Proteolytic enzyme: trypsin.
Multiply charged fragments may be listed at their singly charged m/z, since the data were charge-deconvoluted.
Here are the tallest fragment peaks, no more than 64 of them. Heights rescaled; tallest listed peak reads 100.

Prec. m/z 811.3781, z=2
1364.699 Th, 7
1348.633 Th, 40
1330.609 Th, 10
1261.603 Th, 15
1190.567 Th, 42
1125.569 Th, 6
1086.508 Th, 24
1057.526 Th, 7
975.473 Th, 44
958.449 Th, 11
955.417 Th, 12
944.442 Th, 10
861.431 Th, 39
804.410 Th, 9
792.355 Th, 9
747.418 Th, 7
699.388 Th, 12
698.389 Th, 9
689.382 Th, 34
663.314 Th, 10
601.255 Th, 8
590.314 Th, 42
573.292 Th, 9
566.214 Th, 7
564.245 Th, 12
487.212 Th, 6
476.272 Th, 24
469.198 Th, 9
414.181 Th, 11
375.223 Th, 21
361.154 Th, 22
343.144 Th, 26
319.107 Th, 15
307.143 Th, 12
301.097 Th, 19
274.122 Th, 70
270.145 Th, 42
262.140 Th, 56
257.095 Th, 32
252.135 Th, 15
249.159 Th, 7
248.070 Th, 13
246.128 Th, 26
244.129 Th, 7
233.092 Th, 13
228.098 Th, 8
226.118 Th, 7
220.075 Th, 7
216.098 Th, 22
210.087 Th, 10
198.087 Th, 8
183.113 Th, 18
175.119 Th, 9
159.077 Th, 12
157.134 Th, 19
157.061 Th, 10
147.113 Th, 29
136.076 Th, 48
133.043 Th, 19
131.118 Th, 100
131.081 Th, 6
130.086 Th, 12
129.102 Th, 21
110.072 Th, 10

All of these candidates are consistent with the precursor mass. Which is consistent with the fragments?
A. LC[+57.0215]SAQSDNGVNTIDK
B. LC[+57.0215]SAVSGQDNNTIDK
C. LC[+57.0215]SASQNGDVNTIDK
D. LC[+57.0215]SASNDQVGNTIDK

Choice C, LC[+57.0215]SASQNGDVNTIDK. For the b and y ions, the match counts are 12 for A, 10 for B, 14 for C and 10 for D.

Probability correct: 99%
Fragment annotation: y1-H2O at 129.102, y1-NH3 at 130.086, int SA-CO at 131.081, imm C(cam) at 133.043, y1 at 147.113, int SA at 159.077, int SQ-H2O at 198.087, int SQ at 216.098, int C[+57.0215]S-CO at 220.075, y2-H2O at 244.129, a2 at 246.128, int C[+57.0215]S at 248.070, y2 at 262.140, b2 at 274.122, int C[+57.0215]SA-H2O at 301.097, int C[+57.0215]SA at 319.107, b3-H2O at 343.144, b3 at 361.154, y3 at 375.223, b4-H2O at 414.181, y4 at 476.272, y5-NH3 at 573.292, y5 at 590.314, y6 at 689.382, y7 at 804.410, y8 at 861.431, y9-NH3 at 958.449, y9 at 975.473, y10-NH3 at 1086.508, y11 at 1190.567, y12 at 1261.603, y13 at 1348.633